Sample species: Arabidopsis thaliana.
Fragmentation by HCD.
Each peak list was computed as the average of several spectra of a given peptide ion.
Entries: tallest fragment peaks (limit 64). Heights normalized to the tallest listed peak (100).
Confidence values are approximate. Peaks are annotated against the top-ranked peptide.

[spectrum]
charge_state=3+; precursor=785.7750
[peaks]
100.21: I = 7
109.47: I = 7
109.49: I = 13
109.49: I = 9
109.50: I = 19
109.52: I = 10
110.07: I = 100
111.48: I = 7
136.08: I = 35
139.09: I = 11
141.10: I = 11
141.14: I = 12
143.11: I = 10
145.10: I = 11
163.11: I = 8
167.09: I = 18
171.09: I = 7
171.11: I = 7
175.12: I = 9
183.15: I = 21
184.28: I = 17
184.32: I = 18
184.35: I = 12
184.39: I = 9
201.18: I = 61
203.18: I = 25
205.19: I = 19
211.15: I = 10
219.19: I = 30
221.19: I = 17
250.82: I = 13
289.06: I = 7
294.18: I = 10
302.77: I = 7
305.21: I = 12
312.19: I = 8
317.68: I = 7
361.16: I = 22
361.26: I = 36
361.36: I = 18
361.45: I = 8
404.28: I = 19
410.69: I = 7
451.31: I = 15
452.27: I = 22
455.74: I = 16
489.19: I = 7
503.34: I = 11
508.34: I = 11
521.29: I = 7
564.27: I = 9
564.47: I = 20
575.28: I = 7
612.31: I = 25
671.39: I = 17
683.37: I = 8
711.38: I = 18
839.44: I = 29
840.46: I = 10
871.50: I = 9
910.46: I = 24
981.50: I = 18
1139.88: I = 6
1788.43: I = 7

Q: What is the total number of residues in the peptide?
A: 16 amino acid residues.

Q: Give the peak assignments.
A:
m/z 110.07: immonium H
m/z 136.08: immonium Y
m/z 294.18: internal PLT-H2O
m/z 305.21: intact tag
m/z 312.19: internal PLT
m/z 451.31: y_1
m/z 452.27: b_1
m/z 508.34: y_2
m/z 612.31: b_2
m/z 671.39: y_3
m/z 683.37: a_3
m/z 711.38: b_3
m/z 839.44: b_4
m/z 871.50: y_5
m/z 910.46: b_5
m/z 981.50: b_6

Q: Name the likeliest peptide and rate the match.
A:
1. (+304.21)-FC(+57.02)VQAAVGHPLTVYGK(+304.21), almost certain, 99%

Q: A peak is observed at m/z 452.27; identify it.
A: You are looking at b_1 at m/z 452.27, which corresponds to the first residue (F), charge 1+.

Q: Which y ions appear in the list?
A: y1, y2, y3 and y5.

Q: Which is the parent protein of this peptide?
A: UDP-sulfoquinovose synthase, chloroplastic (SQD1, O48917), residues 326 to 341.

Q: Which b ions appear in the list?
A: b1, b2, b3, b4, b5 and b6.